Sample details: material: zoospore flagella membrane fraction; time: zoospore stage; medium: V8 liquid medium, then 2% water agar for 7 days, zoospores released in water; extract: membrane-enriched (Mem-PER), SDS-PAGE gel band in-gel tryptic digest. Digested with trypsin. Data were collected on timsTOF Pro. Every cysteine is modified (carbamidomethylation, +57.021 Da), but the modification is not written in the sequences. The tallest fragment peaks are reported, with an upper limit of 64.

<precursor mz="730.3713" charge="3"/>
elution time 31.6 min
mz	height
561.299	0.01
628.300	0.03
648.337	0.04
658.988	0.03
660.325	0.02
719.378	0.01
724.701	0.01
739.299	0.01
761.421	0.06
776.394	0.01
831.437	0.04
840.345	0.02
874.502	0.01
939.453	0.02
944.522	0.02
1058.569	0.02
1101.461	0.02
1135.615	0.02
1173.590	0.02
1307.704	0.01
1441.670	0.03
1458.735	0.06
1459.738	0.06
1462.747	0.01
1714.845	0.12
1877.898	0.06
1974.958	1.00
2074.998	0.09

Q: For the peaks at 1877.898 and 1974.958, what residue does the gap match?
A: Here the gap is 97.060, a match for proline (P) with its residue mass of 97.053.

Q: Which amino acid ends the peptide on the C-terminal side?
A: R, arginine.

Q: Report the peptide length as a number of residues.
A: 18 residues in total.

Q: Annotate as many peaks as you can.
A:
y16: 1974.958
y14: 1714.845
y15: 1877.898
y6: 761.421
y5: 648.337
y16^3: 658.988
y15^2: 939.453
y9: 1135.615
y11: 1307.704
int(PYYDEA): 739.299
prec-NH3^3: 724.701
y7: 874.502
y4: 561.299
y13^2: 776.394

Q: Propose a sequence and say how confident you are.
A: ITPYYDEATFNILSEEKR
Chance of being right: 99%